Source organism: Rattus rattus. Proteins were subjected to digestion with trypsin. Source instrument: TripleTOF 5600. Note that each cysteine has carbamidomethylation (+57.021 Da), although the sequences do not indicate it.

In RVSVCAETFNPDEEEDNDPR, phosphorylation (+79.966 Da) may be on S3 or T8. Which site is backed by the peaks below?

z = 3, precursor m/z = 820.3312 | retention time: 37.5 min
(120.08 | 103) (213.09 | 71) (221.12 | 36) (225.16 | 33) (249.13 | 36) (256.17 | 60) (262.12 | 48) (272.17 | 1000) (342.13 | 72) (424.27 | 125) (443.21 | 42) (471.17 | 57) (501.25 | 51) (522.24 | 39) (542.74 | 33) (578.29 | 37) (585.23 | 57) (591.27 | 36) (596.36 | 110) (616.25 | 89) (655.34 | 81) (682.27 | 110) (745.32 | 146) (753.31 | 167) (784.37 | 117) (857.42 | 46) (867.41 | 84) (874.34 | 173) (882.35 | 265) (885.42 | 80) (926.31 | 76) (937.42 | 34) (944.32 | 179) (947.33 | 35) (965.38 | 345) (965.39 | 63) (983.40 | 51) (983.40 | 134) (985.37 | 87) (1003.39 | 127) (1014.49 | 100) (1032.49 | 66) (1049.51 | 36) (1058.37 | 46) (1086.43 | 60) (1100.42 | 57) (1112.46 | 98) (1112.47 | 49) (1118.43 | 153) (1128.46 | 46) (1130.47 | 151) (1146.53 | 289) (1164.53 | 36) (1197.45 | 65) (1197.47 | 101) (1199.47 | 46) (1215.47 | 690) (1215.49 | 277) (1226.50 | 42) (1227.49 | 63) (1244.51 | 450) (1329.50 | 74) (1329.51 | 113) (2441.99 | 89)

It sits on S3: RVS(ph)VCAETFNPDEEEDNDPR. When tested against b5 at 682.27, b6 at 753.31 and b7 at 882.35, the placement at S3 holds and the placement at T8 does not.

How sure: firm
Explained peaks: 272.17 -> y2 | 501.25 -> y4 | 745.32 -> y6 | 874.34 -> y7 | 1003.39 -> y8 | 1118.43 -> y9 | 1215.47 -> y10 | 1329.51 -> y11 | 256.17 -> b2 | 522.24 -> b4 | 682.27 -> b5 | 753.31 -> b6 | 882.35 -> b7 | 983.40 -> b8 | 1130.47 -> b9 | 1244.51 -> b10 | 985.37 -> y8-H2O | 1100.42 -> y9-H2O | 1197.47 -> y10-H2O | 120.08 -> b2-NH3²⁺ | 424.27 -> b4-H3PO4 | 655.34 -> b6-H3PO4 | 784.37 -> b7-H3PO4 | 885.42 -> b8-H3PO4 | 965.39 -> b8-H2O | 443.21 -> b8-H3PO4²⁺ | 1032.49 -> b9-H3PO4 | 1112.46 -> b9-H2O | 1146.53 -> b10-H3PO4 | 1226.50 -> b10-H2O | 1227.49 -> b10-NH3 | 213.09 -> internal-PD | 262.12 -> internal-FN | 471.17 -> internal-PDEE